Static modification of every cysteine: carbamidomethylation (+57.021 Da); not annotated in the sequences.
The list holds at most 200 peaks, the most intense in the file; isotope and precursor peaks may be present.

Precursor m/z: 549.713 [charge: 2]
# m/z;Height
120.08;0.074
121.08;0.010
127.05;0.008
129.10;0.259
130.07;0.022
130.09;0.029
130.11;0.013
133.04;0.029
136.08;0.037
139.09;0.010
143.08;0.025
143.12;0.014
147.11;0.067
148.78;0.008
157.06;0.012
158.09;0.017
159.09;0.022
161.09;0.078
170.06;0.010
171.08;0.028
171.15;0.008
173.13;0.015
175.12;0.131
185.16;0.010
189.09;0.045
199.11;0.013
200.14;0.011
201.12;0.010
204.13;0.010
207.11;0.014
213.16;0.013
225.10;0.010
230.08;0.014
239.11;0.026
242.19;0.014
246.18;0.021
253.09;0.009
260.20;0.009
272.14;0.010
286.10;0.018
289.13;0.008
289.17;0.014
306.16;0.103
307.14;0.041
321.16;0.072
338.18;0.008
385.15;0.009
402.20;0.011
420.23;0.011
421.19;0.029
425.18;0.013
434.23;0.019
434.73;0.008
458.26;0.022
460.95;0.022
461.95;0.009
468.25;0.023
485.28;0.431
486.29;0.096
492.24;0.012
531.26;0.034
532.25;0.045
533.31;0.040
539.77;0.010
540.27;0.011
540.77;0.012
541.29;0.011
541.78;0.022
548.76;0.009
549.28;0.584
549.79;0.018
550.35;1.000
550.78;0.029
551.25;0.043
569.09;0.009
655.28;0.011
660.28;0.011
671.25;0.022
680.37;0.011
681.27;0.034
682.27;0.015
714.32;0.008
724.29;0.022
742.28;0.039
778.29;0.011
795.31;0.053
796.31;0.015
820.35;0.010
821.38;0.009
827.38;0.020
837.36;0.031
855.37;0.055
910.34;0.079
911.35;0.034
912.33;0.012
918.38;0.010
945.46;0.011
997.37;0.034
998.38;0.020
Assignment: TSDNMEDMR
Assignment confidence: 99%
Calculated monoisotopic mass: 1097.4118 Da; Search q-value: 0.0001; Protein: Apolipoprotein Ea (apoea, A0A8C4E134); Position in protein: 174-182; Species: Dicentrarchus labrax; Order not fixed by the main ion series: M5-E6
Peaks accounted for:
y1-NH3+ 158.09
a2+ 161.09
b2-H2O+ 171.08
y1+ 175.12
b2+ 189.09
b3-H2O+ 286.10
y2-NH3+ 289.13
y2+ 306.16
y3+ 421.19
y5+ 681.27
y5+ isotope 682.27
y6-NH3+ 778.29
y6+ 795.31
y6+ isotope 796.31
y7+ 910.34
y8+ 997.37
y8+ isotope 998.38

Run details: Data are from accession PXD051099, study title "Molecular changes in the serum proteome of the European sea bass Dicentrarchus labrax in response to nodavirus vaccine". The sample originates from Dicentrarchus labrax. Sample conditions: material: blood serum. The protein sample was treated with trypsin for digestion. For these measurements the instrument was Orbitrap Exploris 480.